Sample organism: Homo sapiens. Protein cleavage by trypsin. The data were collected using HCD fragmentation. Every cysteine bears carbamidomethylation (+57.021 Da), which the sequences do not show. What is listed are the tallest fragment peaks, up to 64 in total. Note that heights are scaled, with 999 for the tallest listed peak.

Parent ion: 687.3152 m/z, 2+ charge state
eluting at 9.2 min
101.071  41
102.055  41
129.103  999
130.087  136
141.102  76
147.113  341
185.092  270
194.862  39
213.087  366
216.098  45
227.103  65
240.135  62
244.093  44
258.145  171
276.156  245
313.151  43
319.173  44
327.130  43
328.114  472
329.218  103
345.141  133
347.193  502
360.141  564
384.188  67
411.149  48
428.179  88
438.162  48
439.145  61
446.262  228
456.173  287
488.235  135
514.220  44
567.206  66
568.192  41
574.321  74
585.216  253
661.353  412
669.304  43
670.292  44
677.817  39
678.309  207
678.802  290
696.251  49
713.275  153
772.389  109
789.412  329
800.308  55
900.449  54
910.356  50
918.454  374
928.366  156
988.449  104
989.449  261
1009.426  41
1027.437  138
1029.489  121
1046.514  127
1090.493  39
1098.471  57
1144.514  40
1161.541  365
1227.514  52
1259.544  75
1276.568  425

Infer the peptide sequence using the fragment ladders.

For the precursor at m/z 687.3152 in charge state 2+, the neutral mass is 1372.616 Da.

For the y series, read from the C-terminus and start from water plus a proton (19.018):
y1 147.113: +128.095 = K
y2 276.156: +129.043 = E
y3 347.193: +71.037 = A
y4 446.262: +99.069 = V
y5 574.321: +128.059 = Q
y6 661.353: +87.032 = S
y7 789.412: +128.059 = Q
y8 918.454: +129.042 = E
y9 1046.514: +128.060 = Q
y10 1161.541: +115.027 = D
y11 1276.568: +115.027 = D
Difference between MH+ and the last y ion: 97.06 = P

b series, N-terminal residue first, counted from a proton (1.007):
b2 213.087: +212.080 = possibly D + P
b3 328.114: +115.027 = D
b4 456.173: +128.059 = Q
b5 585.216: +129.043 = E
b6 713.275: +128.059 = Q
b7 800.308: +87.033 = S
b8 928.366: +128.058 = Q
b9 1027.437: +99.071 = V
b10 1098.471: +71.034 = A
b11 1227.514: +129.043 = E
MH+ less water exceeds the last b ion by 128.10, corresponding to K

PDDQEQSQVAEK, calculated mass 1372.611 Da, is the peptide that was matched.

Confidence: 99%
Labelled peaks: 101.07 [imm. Q], 102.06 [imm. E], 129.10 [y1-H2O], 130.09 [y1-NH3], 147.11 [y1], 185.09 [a2], 213.09 [b2], 216.10 [int. QS], 244.09 [int. DQ], 258.15 [y2-H2O], 276.16 [y2], 327.13 [int. EQS-H2O], 328.11 [b3], 345.14 [int. EQS], 347.19 [y3], 428.18 [a4], 438.16 [b4-H2O], 439.15 [b4-NH3], 446.26 [y4], 456.17 [b4], 567.21 [b5-H2O], 568.19 [b5-NH3], 574.32 [y5], 585.22 [b5], 661.35 [y6], 678.31 [parent-H2O²⁺], 678.80 [parent-NH3²⁺], 696.25 [b6-NH3], 713.28 [b6], 772.39 [y7-NH3], 789.41 [y7], 800.31 [b7], 900.45 [y8-H2O], 910.36 [b8-H2O], 918.45 [y8], 928.37 [b8], 1009.43 [b9-H2O], 1027.44 [b9], 1029.49 [y9-NH3], 1046.51 [y9], 1098.47 [b10], 1144.51 [y10-NH3], 1161.54 [y10], 1227.51 [b11], 1259.54 [y11-NH3], 1276.57 [y11]